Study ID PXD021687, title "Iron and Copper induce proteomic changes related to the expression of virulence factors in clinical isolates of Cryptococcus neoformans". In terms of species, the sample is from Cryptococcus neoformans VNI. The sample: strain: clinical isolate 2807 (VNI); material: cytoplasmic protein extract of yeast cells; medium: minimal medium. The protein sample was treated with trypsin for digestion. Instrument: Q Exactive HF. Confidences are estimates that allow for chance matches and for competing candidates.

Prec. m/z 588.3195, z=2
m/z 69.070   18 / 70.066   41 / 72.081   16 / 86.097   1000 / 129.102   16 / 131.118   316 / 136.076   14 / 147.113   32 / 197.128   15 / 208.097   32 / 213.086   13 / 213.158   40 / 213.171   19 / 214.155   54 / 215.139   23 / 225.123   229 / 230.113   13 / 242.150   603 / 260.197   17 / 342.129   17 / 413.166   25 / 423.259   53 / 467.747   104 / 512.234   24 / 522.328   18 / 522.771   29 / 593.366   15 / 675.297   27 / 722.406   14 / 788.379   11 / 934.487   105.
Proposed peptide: IQPDEAVYLK
Confidence: confident, 99%
PTMs: none
Molecular formula: C54H86N12O17
Mass error: +0.9 ppm
Share of listed intensity explained: 83%
Taxon: Cryptococcus neoformans
Precursor neutral mass: 1174.624 Da
Peak identities: 70.066 = immonium P | 72.081 = immonium V | 86.097 = immonium L/I | 129.102 = y1-H2O | 136.076 = immonium Y | 147.113 = y1 | 213.086 = internal-PD | 214.155 = a2 | 225.123 = b2-NH3 | 242.150 = b2 | 260.197 = y2 | 342.129 = internal-PDE | 413.166 = internal-PDEA | 423.259 = y3 | 467.747 = y8^2 | 512.234 = internal-PDEAV | 522.328 = y4 | 522.771 = y9-H2O^2 | 593.366 = y5 | 675.297 = internal-PDEAVY | 722.406 = y6 | 934.487 = y8